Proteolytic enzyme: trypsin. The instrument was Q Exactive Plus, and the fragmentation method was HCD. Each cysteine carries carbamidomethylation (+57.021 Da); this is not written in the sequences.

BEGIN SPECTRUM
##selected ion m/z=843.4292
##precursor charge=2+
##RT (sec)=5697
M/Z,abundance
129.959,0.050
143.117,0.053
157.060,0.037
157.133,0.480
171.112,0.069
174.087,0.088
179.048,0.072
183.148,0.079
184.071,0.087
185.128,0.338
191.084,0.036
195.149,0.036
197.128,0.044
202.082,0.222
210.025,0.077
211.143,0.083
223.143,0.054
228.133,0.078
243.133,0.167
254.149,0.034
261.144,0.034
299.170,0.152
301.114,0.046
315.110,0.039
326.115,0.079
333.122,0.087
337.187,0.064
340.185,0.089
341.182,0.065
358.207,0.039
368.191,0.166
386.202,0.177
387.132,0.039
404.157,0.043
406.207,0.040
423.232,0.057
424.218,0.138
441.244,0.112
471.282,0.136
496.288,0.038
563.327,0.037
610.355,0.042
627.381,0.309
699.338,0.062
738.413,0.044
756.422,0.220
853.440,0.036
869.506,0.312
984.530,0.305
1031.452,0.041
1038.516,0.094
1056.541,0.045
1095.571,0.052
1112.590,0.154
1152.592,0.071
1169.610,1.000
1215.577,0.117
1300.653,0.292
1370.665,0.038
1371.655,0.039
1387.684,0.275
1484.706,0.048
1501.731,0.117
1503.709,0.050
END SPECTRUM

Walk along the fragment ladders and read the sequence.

Precursor neutral mass is 1684.844 Da (m/z 843.4292, charge state 2+).

Start at 19.018 (water plus a proton) and follow the y series from the C-terminus:
y2 261.144: +242.126 = a mass that would fit E + L/I, or K + N
y4 471.282: +210.138 = a mass that would fit L/I + P
y5 627.381: +156.099 = R
y6 756.422: +129.041 = E
y7 869.506: +113.084 = L/I
y8 984.530: +115.024 = D
y9 1112.590: +128.060 = Q
y10 1169.610: +57.020 = G
y11 1300.653: +131.043 = M
y12 1387.684: +87.031 = S
y13 1501.731: +114.047 = N
MH+ minus the last y ion: 184.12 = a mass that would fit A + L/I

From a start of one proton (1.007), the b ions read from the N-terminal end:
b2 185.128: +184.121 = a mass that would fit A + L/I
b3 299.170: +114.042 = N
b4 386.202: +87.032 = S
b 1215.577: +829.375 = a gap (residues unknown)

Sequence with mass gaps: <gap 184.121>NSMGQDLER<gap 210.138><gap 242.126>. L is written for L/I.

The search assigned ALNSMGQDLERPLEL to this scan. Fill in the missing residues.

- AL: calculated 184.121, observed 184.121
- PL: calculated 210.137, observed 210.138
- EL: calculated 242.127, observed 242.126
Whole peptide: calculated 1684.845 Da, measured 1684.844.

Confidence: high
Peak labels:
| m/z | ion |
|---|---|
| 157.13 | a2 |
| 174.09 | internal-NS-CO |
| 183.15 | internal-PL-CO |
| 184.07 | internal-NS-H2O |
| 185.13 | b2 |
| 202.08 | internal-NS |
| 211.14 | internal-PL |
| 228.13 | internal-LN |
| 243.13 | y2-H2O |
| 261.14 | y2 |
| 299.17 | b3 |
| 301.11 | internal-GQD |
| 315.11 | internal-NSM-H2O |
| 333.12 | internal-NSM |
| 340.19 | internal-PLE |
| 358.21 | a4 |
| 368.19 | b4-H2O |
| 386.20 | b4 |
| 404.16 | internal-SMGQ |
| 471.28 | y4 |
| 496.29 | internal-LERP |
| 610.36 | y5-NH3 |
| 627.38 | y5 |
| 738.41 | y6-H2O |
| 756.42 | y6 |
| 869.51 | y7 |
| 984.53 | y8 |
| 1095.57 | y9-NH3 |
| 1112.59 | y9 |
| 1152.59 | y10-NH3 |
| 1169.61 | y10 |
| 1215.58 | b11 |
| 1300.65 | y11 |
| 1370.67 | y12-NH3 |
| 1387.68 | y12 |
| 1484.71 | y13-NH3 |
| 1501.73 | y13 |